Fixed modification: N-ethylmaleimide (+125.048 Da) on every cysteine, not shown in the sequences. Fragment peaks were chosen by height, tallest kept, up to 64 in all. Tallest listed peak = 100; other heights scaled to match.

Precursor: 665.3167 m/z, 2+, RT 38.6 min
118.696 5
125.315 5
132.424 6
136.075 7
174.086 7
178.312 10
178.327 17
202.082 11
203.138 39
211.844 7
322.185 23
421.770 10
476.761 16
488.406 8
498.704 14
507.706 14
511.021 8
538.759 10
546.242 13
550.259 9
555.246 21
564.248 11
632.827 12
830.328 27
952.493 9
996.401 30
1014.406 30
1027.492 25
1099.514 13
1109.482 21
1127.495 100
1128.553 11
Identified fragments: 203.14 y2 +LA, 1027.49 y10, 1128.55 y11 +T, 202.08 b2 +NS, 830.33 b8, 1014.41 b10 +PS, 507.71 b10^2, 1127.50 b11 +L, 564.25 b11^2, 996.40 b10-H2O, 498.70 b10-H2O^2, 1109.48 b11-H2O, 555.25 b11-H2O^2, 174.09 a2
Best hit: NSTTSSHDPSLLA - 85%
Modifications: none
Formula: C54H88N16O23
Calculated monoisotopic mass: 1328.6208 Da
Precursor error: -1.5 ppm
Share of listed intensity explained: 66%
Bond coverage: 5 of 12
Protein: Glycogen debranching enzyme (FGENESH: predicted gene_2.643, A0A0K3C9R9)
Residues: 531-543
Observed mass: 1328.619 Da

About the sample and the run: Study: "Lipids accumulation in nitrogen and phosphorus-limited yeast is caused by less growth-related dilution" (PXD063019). Species in the dataset: Yarrowia lipolytica and Rhodotorula toruloides. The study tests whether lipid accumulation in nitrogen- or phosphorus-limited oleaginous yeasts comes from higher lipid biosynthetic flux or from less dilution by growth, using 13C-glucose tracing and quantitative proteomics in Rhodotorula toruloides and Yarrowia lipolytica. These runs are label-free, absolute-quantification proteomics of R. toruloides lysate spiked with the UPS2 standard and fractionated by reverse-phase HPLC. Digestion of the proteins employed trypsin. The fragments were produced by HCD.